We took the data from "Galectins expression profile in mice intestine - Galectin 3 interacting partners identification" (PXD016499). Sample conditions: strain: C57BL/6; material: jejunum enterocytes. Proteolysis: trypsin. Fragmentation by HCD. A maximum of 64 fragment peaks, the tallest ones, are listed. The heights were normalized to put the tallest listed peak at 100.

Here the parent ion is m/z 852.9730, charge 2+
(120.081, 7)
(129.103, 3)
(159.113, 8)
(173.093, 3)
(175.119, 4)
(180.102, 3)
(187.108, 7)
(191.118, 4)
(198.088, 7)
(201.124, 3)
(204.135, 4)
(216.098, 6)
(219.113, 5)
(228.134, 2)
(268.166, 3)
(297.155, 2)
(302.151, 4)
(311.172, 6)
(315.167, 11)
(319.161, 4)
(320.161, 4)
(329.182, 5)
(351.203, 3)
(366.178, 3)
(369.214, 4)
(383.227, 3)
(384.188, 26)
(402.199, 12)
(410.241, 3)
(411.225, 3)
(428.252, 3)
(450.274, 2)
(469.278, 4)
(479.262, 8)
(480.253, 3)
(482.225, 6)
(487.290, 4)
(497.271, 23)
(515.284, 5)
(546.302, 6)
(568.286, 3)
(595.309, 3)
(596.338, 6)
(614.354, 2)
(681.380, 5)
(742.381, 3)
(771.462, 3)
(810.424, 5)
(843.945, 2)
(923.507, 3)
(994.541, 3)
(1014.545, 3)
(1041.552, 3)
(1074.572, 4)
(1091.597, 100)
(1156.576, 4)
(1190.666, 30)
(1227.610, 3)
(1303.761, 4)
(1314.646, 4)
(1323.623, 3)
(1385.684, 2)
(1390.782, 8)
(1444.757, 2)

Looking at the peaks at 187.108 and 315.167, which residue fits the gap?
Difference 128.059, in line with glutamine (Q) (residue mass 128.059).

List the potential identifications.
SVQSIVPALEIANAHR, 0.99

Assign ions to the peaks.
y1 = 175.12 | y6 = 681.38 | y7 = 810.42 | y8 = 923.51 | y9 = 994.54 | y10 = 1091.60 | y10^2 = 546.30 | y11 = 1190.67 | y12 = 1303.76 | y13 = 1390.78 | b2 = 187.11 | b3 = 315.17 | b4 = 402.20 | b5 = 515.28 | b6 = 614.35 | y10-NH3 = 1074.57 | b3-H2O = 297.16 | b4-H2O = 384.19 | b5-H2O = 497.27 | b6-H2O = 596.34 | a2 = 159.11 | a5 = 487.29 | internal-QS-H2O = 198.09 | internal-SI = 201.12 | internal-QS = 216.10 | internal-VQ = 228.13 | internal-VPA = 268.17 | internal-QSI-H2O = 311.17 | internal-QSI = 329.18 | internal-PALE = 411.23 | internal-VQSI = 428.25

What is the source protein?
60 kDa heat shock protein, mitochondrial (Hspd1, P63038), residues 253 to 268.

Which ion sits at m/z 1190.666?
Assignment for m/z 1190.666: y11, i.e. the last 11 residues (VPALEIANAHR), charge 1+.

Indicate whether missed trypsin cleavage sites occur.
The peptide contains none.